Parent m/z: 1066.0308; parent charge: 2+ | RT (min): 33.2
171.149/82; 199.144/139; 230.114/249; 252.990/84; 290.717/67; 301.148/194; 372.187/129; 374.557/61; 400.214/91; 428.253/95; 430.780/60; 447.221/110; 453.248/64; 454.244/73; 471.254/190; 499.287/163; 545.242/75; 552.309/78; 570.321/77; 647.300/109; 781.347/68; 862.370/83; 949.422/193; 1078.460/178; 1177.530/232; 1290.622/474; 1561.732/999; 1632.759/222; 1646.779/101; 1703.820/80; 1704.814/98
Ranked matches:
* VVTQAAPSSIVESSQAEGGGEK: 90%
Mods: none; Calculated monoisotopic mass: 2130.0441 Da; Backbone bonds with an ion: 10 of 21; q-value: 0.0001; Residues the ladder does not order: T3-Q4, P7-S9, S13-Q15, A16-E17, G18-K22
Peak labels:
mz,ion
171.149,a2
199.144,b2
230.114,int TQ
301.148,int TQA
372.187,y4-H2O
428.253,b4
447.221,y5
499.287,b5
552.309,b6-H2O
570.321,b6
647.300,y7
949.422,y10
1078.460,y11
1177.530,y12
1290.622,y13
1561.732,y16
1632.759,y17
1703.820,y18
1704.814,y18 isotope

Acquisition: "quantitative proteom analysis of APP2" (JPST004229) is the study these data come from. The sample was taken from Arabidopsis thaliana. The study examines how Rubisco large subunit (RbcL) in Arabidopsis is processed at its N-terminus by chloroplast aminopeptidases (MetAP1C, AMPP2) and the acetyltransferase GNAT7. It asks how disrupting this pathway affects Rubisco assembly, stimulation and stability. This dataset is a quantitative proteome analysis related to AMPP2. The protease here was trypsin. Acquisition details: instrument Orbitrap Exploris 480, fragmentation HCD.